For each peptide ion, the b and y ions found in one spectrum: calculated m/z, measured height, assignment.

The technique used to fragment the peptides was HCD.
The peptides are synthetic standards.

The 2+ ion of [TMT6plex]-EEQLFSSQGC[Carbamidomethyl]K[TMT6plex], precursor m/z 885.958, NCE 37
359.213 32 b1
376.276 41 y1
488.255 63 b2
536.306 17 y2
593.328 49 y3
616.314 100 b3
721.386 20 y4
729.398 63 b4
808.418 29 y5
876.466 41 b5
895.451 49 y6
963.498 20 b6
1042.519 39 y7
1050.531 7 b7
1155.603 15 y8
1178.589 10 b8
1235.611 7 b9
1283.661 12 y9
1395.641 5 b10
1412.704 10 y10

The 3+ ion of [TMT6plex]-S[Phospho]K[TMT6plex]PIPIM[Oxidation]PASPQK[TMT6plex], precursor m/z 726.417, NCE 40
301.197 16 y3²⁺
344.713 5 y4²⁺
376.276 74 y1
377.717 13 b2²⁺
397.169 12 b1
428.758 3 y6²⁺
482.785 39 b4²⁺
504.334 22 y2
531.312 7 b5²⁺
587.854 11 b6²⁺
601.387 100 y3
661.371 4 b7²⁺
688.419 45 y4
759.456 15 y5
856.509 46 y6
964.563 4 b4

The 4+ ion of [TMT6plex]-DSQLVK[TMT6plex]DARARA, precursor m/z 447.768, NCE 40
237.151 75 y4²⁺
246.156 5 y2
272.669 100 y5²⁺
317.193 13 y3
330.183 1 y6²⁺
345.197 11 b1
410.261 2 y9³⁺
432.229 9 b2
473.294 8 y4
481.958 3 y11³⁺
508.812 1 y7²⁺
558.346 2 y8²⁺
560.288 24 b3
565.353 4 b6²⁺
622.866 28 b7²⁺
673.372 13 b4
772.440 6 b5

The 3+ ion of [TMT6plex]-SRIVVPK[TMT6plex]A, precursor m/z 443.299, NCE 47
237.155 100 b2²⁺
272.686 4 y3²⁺
293.697 18 b3²⁺
317.202 15 b1
343.232 19 b4²⁺
392.766 6 b5²⁺
441.292 5 b6²⁺
447.313 42 y2
473.303 27 b2
544.366 81 y3
586.387 15 b3
643.434 11 y4
685.456 19 b4
742.502 4 y5
784.524 9 b5